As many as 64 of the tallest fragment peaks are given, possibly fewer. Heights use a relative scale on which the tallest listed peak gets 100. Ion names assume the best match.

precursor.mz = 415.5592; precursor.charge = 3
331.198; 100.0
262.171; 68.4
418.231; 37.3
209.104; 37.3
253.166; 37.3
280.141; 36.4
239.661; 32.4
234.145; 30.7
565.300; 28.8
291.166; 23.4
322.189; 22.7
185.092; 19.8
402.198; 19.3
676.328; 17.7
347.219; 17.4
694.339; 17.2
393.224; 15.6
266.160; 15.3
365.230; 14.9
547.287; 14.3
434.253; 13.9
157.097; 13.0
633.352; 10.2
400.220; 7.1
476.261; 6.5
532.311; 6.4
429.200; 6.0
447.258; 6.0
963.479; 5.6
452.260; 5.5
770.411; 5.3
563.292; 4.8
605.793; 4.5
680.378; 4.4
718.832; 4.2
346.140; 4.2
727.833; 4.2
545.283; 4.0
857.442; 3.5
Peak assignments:
mz,ion
331.20,y3
418.23,y4
234.15,y2
565.30,y5
185.09,internal-SP
676.33,y6-H2O
347.22,b3-H2O
694.34,y6
266.16,b2
365.23,b3
547.29,y5-H2O
434.25,b4-H2O
157.10,y3-H2O++
400.22,y4-H2O
452.26,b4
680.38,b6
Top hit: HKVSVEFSPSK
Confidence: 0.99
Modified residues: none
Molecular formula: C56H89N15O17
Matched intensity: 49%
Cleavages seen: 8 of 10
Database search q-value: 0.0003
From protein: Alpha-2-macroglobulin (LOC106580921, A0A1S3NRT6)
Protein positions: 582-592
Protein's organism: Salmo salar
Observed mass: 1243.656 Da

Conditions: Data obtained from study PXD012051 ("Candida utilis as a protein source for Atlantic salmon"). Sample species: Salmo salar. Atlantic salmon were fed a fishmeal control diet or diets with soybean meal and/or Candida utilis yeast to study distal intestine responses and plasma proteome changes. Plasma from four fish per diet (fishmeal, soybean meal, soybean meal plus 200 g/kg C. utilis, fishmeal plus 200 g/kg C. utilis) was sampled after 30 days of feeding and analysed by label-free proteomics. Experimental condition: material: blood plasma. The peptides result from digestion with trypsin. Instrument = Q Exactive.